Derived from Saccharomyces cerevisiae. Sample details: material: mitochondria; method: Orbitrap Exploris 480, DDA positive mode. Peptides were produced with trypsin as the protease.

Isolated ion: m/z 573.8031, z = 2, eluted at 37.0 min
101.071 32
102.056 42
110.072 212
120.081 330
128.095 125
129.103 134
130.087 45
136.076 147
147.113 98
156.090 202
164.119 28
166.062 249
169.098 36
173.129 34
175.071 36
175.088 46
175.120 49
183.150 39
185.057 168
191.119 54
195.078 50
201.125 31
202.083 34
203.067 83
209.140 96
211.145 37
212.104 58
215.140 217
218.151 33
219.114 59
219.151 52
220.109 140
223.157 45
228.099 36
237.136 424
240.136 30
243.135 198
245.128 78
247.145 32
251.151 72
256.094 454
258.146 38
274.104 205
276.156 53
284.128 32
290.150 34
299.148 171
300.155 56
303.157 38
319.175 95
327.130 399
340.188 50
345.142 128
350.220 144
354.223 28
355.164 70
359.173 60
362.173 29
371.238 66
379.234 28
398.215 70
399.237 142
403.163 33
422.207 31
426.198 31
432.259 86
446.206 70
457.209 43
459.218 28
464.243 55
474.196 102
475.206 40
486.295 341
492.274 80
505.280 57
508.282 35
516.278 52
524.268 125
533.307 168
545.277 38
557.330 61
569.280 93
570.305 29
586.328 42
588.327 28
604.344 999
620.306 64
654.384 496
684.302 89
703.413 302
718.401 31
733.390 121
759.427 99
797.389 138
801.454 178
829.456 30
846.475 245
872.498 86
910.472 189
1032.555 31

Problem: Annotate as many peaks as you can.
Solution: 237.136: b2; 120.081: immonium F; 846.475: y8-CH4SO; 110.072: immonium H; 910.472: y8; 350.220: b3; 797.389: y7; 129.103: y1-H2O; 524.268: y9++; 733.390: y7-CH4SO; 147.113: y1; 209.140: a2; 569.280: y5; 684.302: y6; 492.274: y9-CH4SO++; 620.306: y6-CH4SO; 505.280: y5-CH4SO; 130.087: y1-NH3; 218.151: y2; 422.207: y4; 201.125: y2-NH3

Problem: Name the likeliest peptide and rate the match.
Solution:
* VHLIDFGM[Oxidation]AK, very strong

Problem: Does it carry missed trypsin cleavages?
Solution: No.

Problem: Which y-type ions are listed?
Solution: y1, y2, y4, y5, y6, y7, y8 and y9.